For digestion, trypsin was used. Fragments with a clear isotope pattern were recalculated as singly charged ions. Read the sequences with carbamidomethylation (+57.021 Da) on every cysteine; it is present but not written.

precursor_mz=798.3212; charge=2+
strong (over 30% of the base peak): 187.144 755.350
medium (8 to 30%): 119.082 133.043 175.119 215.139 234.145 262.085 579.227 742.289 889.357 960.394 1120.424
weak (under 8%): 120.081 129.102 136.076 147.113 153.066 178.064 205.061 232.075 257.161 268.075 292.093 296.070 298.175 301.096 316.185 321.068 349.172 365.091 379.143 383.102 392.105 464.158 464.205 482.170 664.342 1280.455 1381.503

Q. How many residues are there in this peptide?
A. Residues: 13.

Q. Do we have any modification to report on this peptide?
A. No modifications to list.

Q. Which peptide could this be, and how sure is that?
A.
  TLTCCAFYDDDSK [very high]

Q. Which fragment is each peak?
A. {"a_2": 187.144, "b_2": 215.139, "y_6": 742.289, "y_2": 234.145, "y_7": 889.357, "y_8": 960.394, "y_5": 579.227, "y_9": 1120.424, "int. TC": 262.085, "imm(C(cam))": 133.043, "y_3": 349.172, "y_1-H2O": 129.102, "int. CAF": 379.143, "int. CCA": 392.105, "y_11": 1381.503, "y_1": 147.113, "y_10": 1280.455, "imm(Y)": 136.076, "int. CA": 232.075, "int. CC": 321.068, "b_3": 316.185, "b_3-H2O": 298.175, "imm(F)": 120.081}

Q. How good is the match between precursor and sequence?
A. The theoretical m/z is 798.3213, which gives an error of -0.1 ppm.

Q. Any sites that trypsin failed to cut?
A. Zero missed sites.

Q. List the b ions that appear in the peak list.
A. b2 and b3.

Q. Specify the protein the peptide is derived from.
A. Uncharacterized protein LOC118264519 (LOC118264519, A0A9R0CXT9, Spodoptera frugiperda), residues 264 to 276 (shared; other genes: 1).